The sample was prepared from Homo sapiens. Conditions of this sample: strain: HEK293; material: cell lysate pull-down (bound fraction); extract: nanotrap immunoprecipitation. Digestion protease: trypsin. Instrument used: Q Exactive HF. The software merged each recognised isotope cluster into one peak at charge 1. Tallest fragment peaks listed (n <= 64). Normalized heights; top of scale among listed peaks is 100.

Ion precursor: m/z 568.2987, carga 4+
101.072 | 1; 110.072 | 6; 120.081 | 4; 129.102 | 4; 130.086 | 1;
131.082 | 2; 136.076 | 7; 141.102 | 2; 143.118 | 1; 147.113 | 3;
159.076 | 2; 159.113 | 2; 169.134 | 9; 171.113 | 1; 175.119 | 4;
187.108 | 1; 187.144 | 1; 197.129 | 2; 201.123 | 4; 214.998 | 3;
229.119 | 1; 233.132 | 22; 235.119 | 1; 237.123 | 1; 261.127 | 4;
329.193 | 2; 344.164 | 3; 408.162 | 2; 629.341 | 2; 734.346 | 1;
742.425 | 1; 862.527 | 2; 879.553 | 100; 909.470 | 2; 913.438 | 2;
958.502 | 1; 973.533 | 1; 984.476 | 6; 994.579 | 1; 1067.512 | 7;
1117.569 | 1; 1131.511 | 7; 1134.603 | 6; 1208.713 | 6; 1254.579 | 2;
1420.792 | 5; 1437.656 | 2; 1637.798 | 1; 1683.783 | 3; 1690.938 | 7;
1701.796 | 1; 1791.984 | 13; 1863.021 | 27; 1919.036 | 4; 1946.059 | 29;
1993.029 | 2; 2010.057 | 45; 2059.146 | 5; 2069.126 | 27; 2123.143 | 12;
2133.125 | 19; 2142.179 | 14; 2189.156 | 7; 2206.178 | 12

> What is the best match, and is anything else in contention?
M[Oxidation]IM[Oxidation]ATNRPDTLDPALLRPGR (confidence 0.99)

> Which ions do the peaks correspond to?
175.12 (y1 +R), 329.19 (y3 +PG), 879.55 (y8), 994.58 (y9 +D), 1208.71 (y11 +TL), 1420.79 (y13 +PD), 1690.94 (y15 +NR), 1791.98 (y16 +T), 1863.02 (y17 +A), 2010.06 (y18 +M[Oxidation]), 2123.14 (y19 +I), 261.13 (b2 +M[Oxidation]I), 408.16 (b3 +M[Oxidation]), 862.53 (y8-17), 1946.06 (y18-64), 1993.03 (y18-17), 2059.15 (y19-64), 197.13 (b2-64), 344.16 (b3-64), 233.13 (a2), 201.12 (int LD-28), 229.12 (int LD)

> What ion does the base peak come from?
For m/z 879.553, the assignment is y8: the last 8 residues (PALLRPGR), charge 1+.